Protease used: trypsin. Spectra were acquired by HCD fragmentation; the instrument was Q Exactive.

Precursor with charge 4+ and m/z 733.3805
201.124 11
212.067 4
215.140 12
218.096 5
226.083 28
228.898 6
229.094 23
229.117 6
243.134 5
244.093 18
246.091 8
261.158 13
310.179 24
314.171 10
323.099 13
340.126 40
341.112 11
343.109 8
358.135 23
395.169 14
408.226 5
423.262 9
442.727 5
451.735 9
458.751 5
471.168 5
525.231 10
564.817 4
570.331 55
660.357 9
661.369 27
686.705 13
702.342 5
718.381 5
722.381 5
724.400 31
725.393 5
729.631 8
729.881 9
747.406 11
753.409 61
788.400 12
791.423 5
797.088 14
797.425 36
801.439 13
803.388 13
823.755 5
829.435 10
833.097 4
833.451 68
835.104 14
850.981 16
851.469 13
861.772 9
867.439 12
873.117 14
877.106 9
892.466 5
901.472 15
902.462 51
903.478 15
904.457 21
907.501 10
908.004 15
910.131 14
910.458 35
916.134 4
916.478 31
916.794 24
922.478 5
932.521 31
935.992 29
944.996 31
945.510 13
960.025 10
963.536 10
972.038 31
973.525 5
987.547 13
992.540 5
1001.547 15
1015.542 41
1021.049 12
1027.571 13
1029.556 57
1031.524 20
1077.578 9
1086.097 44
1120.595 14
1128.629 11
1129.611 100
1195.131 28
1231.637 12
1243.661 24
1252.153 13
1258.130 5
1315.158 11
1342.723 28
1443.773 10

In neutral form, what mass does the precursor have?
2929.493 Da, where the mass equals 4 times (m/z − 1.00728).

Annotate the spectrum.
310.179  y2
423.262  y3
570.331  y4
788.400  y5
458.751  y6²⁺
1031.524  y7
1231.637  y9
801.439  y12²⁺
850.981  y13²⁺
972.038  y15²⁺
1029.556  y16²⁺
686.705  y16³⁺
1086.097  y17²⁺
724.400  y17³⁺
1129.611  y18²⁺
753.409  y18³⁺
1195.131  y19²⁺
797.088  y19³⁺
1252.153  y20²⁺
835.104  y20³⁺
873.117  y21³⁺
916.134  y22³⁺
314.171  b3
1077.578  y17-NH3²⁺
1120.595  y18-H2O²⁺
525.231  b5-NH3
201.124  int. SL
215.140  int. LT
218.096  int. NM-CO
226.083  int. EN-H2O
229.094  int. NN
229.117  int. LD
243.134  int. LE
244.093  int. EN
246.091  int. NM
340.126  int. ENN-H2O
358.135  int. ENN
797.425  y19³⁺ isotope

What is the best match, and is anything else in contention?
ALENNMSLDEIVRLTSIDKW(diox)FLYK
Posterior probability: 90%

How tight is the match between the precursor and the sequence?
Using the theoretical m/z of 733.3797, one obtains an error of +1.1 ppm.

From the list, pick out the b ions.
b3.